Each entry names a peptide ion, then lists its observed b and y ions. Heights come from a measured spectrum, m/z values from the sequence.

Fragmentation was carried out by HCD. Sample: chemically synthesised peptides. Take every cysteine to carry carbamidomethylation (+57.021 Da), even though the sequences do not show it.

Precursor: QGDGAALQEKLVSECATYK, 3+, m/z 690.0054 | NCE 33
147.113 56 y(1)
186.087 10 b(2)
301.114 24 b(3)
310.176 44 y(2)
411.224 29 y(3)
429.173 10 b(5)
482.261 15 y(4)
599.810 10 y(10)++
642.292 31 y(5)
664.332 11 y(11)++
728.361 20 y(12)++
771.334 27 y(6)
858.366 100 y(7)
884.451 14 y(16)++
957.435 67 y(8)
970.475 26 y(18)++
998.490 11 b(10)
1070.519 47 y(9)
1198.614 33 y(10)
1327.656 20 y(11)
1455.715 9 y(12)

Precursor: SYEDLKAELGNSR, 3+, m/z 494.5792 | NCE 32
175.119 3 y(1)
251.103 20 b(2)
262.151 2 y(2)
273.653 1 y(5)++
376.194 4 y(3)
380.145 2 b(3)
433.215 41 y(4)
437.741 30 y(8)++
494.283 28 y(9)++
495.172 2 b(4)
546.299 38 y(5)
551.796 19 y(10)++
616.318 60 y(11)++
675.342 42 y(6)
697.849 5 y(12)++
746.379 100 y(7)
807.388 1 b(7)
874.474 17 y(8)
936.431 3 b(8)
987.558 2 y(9)
1102.585 1 y(10)

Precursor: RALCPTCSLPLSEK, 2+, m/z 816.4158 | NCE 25
147.113 20 y(1)
276.155 15 y(2)
341.230 4 b(3)
363.187 33 y(3)
473.715 5 b(8)++
476.271 3 y(4)
501.260 10 b(4)
530.257 8 b(9)++
573.324 77 y(5)
578.784 8 b(10)++
686.408 5 y(6)
699.361 6 b(6)
773.440 9 y(7)
859.391 3 b(7)
946.423 12 b(8)
1059.507 100 b(9)
1131.571 9 y(10)
1269.644 27 b(11)
1356.676 12 b(12)
1485.719 14 b(13)

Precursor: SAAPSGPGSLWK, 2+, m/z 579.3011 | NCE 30
147.113 35 y(1)
159.076 60 b(2)
230.114 22 b(3)
327.166 9 b(4)
333.192 5 y(2)
344.195 3 y(6)++
414.198 4 b(5)
464.748 100 y(9)++
471.220 3 b(6)
500.267 26 y(10)++
535.785 3 y(11)++
687.382 19 y(6)
744.404 14 y(7)
831.436 23 y(8)
928.489 32 y(9)

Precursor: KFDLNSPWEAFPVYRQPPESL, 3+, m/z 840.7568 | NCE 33
132.102 12 y(1)
219.134 31 y(2)
276.171 3 b(2)
348.177 1 y(3)
391.198 7 b(3)
401.708 2 b(7)++
445.229 17 y(4)
494.748 7 b(8)++
495.256 5 y(8)++
504.282 8 b(4)
542.282 72 y(5)
559.269 17 b(9)++
593.317 23 y(10)++
594.788 9 b(10)++
618.325 7 b(5)
666.851 4 y(11)++
668.322 2 b(11)++
670.341 5 y(6)
705.357 20 b(6)
802.409 7 b(7)
826.442 11 y(7)
925.965 8 b(15)++
988.489 20 b(8)
989.505 35 y(8)
989.994 9 b(16)++
1088.573 11 y(9)
1117.531 10 b(9)
1151.568 2 b(19)++
1185.626 100 y(10)
1188.568 24 b(10)
1332.695 5 y(11)
1335.637 8 b(11)

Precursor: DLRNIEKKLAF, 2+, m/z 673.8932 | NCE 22
166.086 21 y(1)
229.118 3 b(2)
478.302 8 y(4)
499.293 22 b(8)++
555.835 50 b(9)++
591.354 100 b(10)++
606.397 6 y(5)
616.380 60 y(10)++
741.389 7 b(6)
869.484 4 b(7)

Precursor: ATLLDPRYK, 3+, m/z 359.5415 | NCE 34
147.113 5 y(1)
173.092 6 b(2)
282.169 37 y(4)++
286.176 1 b(3)
310.176 3 y(2)
339.682 1 y(5)++
396.224 1 y(6)++
452.766 1 y(7)++
466.277 7 y(3)
563.330 100 y(4)
678.357 3 y(5)
791.441 3 y(6)

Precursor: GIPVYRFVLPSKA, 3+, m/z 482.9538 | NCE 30
171.113 26 b(2)
201.621 5 y(4)++
218.150 31 y(2)
268.166 2 b(3)
305.182 9 y(3)
402.235 88 y(4)
459.282 2 y(8)++
515.319 18 y(5)
530.297 11 b(5)
540.814 75 y(9)++
590.348 54 y(10)++
638.874 100 y(11)++
679.403 16 b(12)++
761.456 3 y(7)
1080.620 4 y(9)

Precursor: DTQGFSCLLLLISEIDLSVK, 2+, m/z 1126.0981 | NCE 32
147.113 16 y(1)
217.082 16 b(2)
246.181 14 y(2)
333.213 45 y(3)
345.140 6 b(3)
402.162 43 b(4)
446.297 47 y(4)
549.230 15 b(5)
561.324 45 y(5)
636.262 6 b(6)
674.408 36 y(6)
796.293 6 b(7)
803.451 24 y(7)
890.483 100 y(8)
909.377 9 b(8)
1003.567 93 y(9)
1022.461 15 b(9)
1116.651 94 y(10)
1135.545 12 b(10)
1229.735 92 y(11)
1248.629 5 b(11)
1342.819 59 y(12)
1455.903 18 y(13)
1615.934 19 y(14)
1702.966 35 y(15)
1850.034 4 y(16)
1907.056 10 y(17)